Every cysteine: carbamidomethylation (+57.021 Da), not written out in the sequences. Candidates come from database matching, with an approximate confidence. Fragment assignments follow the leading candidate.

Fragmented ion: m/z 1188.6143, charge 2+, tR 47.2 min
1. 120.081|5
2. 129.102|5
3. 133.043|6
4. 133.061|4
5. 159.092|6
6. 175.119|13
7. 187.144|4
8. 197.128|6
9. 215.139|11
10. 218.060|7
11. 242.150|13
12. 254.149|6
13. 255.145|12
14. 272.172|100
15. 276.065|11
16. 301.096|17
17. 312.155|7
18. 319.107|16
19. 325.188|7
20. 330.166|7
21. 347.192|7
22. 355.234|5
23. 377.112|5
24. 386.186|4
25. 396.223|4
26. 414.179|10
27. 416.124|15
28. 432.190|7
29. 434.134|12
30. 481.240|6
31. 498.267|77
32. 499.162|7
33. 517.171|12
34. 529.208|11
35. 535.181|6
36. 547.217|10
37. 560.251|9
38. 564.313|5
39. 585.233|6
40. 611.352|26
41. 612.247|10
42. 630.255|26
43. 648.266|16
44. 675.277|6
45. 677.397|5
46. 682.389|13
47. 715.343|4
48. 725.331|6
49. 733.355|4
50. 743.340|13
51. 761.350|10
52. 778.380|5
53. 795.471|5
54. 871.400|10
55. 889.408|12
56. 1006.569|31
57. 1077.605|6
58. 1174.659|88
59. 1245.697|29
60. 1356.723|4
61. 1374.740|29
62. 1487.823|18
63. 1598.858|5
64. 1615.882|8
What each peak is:
175.119 y1 +R
272.172 y2 +P
498.267 y4 +PE
611.352 y5 +L
682.389 y6 +A
795.471 y7 +L
1006.569 y9 +PN
1077.605 y10 +A
1174.659 y11 +P
1245.697 y12 +A
1374.740 y13 +E
1487.823 y14 +I
1615.882 y15 +Q
215.139 b2 +LT
330.166 b3 +D
547.217 b5 +CG
648.266 b6 +T
761.350 b7 +L
889.408 b8 +Q
255.145 y2-NH3
481.240 y4-NH3
1356.723 y13-H2O
1598.858 y15-NH3
197.128 b2-H2O
312.155 b3-H2O
529.208 b5-H2O
630.255 b6-H2O
743.340 b7-H2O
871.400 b8-H2O
187.144 a2
733.355 a7
218.060 int CG
242.150 int LQ
276.065 int DC
301.096 int CGT-H2O
319.107 int CGT
325.188 int PNL
355.234 int LQI
377.112 int TDC
396.223 int APNL
432.190 int CGTL
434.134 int TDCG
564.313 int PAPNLA
133.043 imm C(cam)
Best hit: LTDCGTLQIEAPAPNLALPEPR (prob. 0.99)
Formula: C103H170N28O34S; Precursor neutral mass: 2375.214 Da; Order taken from the database: L1-T2, C4-G5, P14-N15, P19-E20

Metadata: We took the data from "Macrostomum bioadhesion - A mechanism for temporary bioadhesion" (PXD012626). Species of origin: Macrostomum lignano. Sample conditions: strain: DV1. Proteins were proteolysed with trypsin. Precursors were fragmented using HCD; instrument: Q Exactive.